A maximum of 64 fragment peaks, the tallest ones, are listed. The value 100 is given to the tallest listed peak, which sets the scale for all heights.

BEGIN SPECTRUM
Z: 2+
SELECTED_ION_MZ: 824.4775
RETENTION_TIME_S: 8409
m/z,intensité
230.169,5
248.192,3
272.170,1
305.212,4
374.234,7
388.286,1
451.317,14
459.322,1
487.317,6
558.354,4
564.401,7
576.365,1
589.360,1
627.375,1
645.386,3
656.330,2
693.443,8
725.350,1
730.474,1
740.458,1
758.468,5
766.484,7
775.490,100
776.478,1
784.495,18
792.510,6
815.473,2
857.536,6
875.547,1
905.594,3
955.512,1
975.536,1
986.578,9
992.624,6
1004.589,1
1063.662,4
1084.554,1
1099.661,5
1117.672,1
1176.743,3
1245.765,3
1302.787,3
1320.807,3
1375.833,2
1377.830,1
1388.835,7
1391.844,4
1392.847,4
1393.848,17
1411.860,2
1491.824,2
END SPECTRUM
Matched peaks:
451.32  y1
564.40  y2
693.44  y3
792.51  y4
905.59  y5
992.62  y6
1063.66  y7
1176.74  y8
656.33  b3
955.51  b6
1084.55  b7
487.32  b2-H3PO4
558.35  b3-H3PO4
645.39  b4-H3PO4
725.35  b4-H2O
758.47  b5-H3PO4
857.54  b6-H3PO4
986.58  b7-H3PO4
1099.66  b8-H3PO4
775.49  prec-H3PO4^2
815.47  prec-H2O^2
305.21  cleaved tag
Top candidate: (+304.21)-S(+79.97)LASLVEIK(+304.21) [near certain]
Mods: a TMTpro tag on the N-terminus, phosphorylation on S1 and a TMTpro tag on K9; Molecular formula: C59[13C]14H129N12[15N]4O23P; Monoisotopic mass: 1646.9505 Da; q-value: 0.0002; Neutral mass: 1646.940 Da

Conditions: Recorded for this sample: fraction: 5. Digestion protease: trypsin. The experiment used HCD for fragmentation.